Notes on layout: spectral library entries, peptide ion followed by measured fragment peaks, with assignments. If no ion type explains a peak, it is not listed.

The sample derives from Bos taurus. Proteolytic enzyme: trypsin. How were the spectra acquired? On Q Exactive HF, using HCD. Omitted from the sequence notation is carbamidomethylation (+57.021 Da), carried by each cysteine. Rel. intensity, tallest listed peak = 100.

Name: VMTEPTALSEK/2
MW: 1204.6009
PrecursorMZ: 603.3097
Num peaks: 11
147.1133 19 y1
203.1214 59 a2
231.1201 25 b2
332.1638 15 b3
363.1862 12 y3
373.2092 15 y7(2+)
443.1963 13 b4-18
594.3027 10 precursor-18(2+)
745.4106 100 y7
874.4496 14 y8
975.5028 88 y9
How sure: 99%